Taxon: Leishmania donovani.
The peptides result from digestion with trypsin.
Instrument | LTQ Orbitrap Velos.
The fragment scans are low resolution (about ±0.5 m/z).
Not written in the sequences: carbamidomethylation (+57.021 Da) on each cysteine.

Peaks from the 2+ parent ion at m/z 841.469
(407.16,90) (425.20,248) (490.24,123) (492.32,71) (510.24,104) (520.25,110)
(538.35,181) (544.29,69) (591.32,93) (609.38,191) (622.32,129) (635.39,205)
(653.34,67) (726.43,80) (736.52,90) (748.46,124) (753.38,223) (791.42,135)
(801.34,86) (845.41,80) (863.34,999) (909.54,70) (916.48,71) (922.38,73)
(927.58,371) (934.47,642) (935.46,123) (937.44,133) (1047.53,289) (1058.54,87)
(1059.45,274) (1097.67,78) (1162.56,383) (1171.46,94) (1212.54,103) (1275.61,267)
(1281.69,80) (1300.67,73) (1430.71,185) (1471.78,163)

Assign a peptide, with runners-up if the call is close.
1. PLPVIDIAPLYNDNK 99%

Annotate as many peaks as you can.
490.24 -> y4, 653.34 -> y5, 863.34 -> y7, 934.47 -> y8, 1047.53 -> y9, 1162.56 -> y10, 1275.61 -> y11, 1471.78 -> y13, 736.52 -> y13^2, 407.16 -> b4, 520.25 -> b5, 635.39 -> b6, 748.46 -> b7, 845.41 -> y7-H2O, 492.32 -> a5, 935.46 -> y8 isotope

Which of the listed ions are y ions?
y4, y5, y7, y8, y9, y10, y11 and y13.